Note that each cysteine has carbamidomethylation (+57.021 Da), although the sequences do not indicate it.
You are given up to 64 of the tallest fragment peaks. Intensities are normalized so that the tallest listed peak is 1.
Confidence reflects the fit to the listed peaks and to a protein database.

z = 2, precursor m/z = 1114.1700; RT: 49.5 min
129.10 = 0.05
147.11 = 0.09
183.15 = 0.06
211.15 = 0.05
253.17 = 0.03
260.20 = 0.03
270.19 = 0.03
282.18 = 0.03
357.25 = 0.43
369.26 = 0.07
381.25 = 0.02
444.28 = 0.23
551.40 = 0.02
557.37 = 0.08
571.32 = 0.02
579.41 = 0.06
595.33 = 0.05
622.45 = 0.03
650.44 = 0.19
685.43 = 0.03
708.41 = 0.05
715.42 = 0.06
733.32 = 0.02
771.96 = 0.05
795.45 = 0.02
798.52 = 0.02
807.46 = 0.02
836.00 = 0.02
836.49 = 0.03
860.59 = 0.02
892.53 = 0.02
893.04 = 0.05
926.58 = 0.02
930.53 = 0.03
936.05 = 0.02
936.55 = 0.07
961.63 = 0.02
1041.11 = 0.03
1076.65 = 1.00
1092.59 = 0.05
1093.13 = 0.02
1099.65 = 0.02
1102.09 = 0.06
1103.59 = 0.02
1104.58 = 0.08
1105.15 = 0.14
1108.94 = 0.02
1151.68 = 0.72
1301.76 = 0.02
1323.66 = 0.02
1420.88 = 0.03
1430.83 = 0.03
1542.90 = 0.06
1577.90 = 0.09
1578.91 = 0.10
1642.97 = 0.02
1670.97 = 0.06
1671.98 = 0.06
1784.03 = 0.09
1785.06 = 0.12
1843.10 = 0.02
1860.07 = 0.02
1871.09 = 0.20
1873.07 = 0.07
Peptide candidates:
1. LRVPLAPITDPQQLQLSPLK: 99%
PTMs: none | Elemental formula: C102H175N27O28 | Calculated monoisotopic mass: 2226.3100 Da | Mass error: +6.9 ppm | Matched intensity: 82% | Bond coverage: 14 of 19 | Source protein: Ribonucleoside-diphosphate reductase subunit M2 (RRM2, P31350) | Protein's organism: Homo sapiens
Peak labels:
129.10 → y1-18
147.11 → y1
183.15 → internal-PL-28
211.15 → internal-PL
253.17 → b2-17
260.20 → y2
270.19 → b2
282.18 → internal-PLA
357.25 → y3
369.26 → b3
381.25 → internal-VPLA
444.28 → y4
551.40 → a5
557.37 → y5
579.41 → b5
622.45 → a6
650.44 → b6
685.43 → y6
708.41 → internal-PQQLQL
715.42 → b13^2
771.96 → b14^2
798.52 → y7
892.53 → b16^2
926.58 → y8
936.05 → b17^2
961.63 → b9
1041.11 → b19^2
1076.65 → b10
1105.15 → parent-18^2
1151.68 → y10
1301.76 → b12
1542.90 → b14
1577.90 → y14
1578.91 → y14 13C
1642.97 → a15
1670.97 → b15
1671.98 → b15 13C
1784.03 → b16
1871.09 → b17

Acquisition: Taxonomy: Homo sapiens. The peptide ions were fragmented by HCD.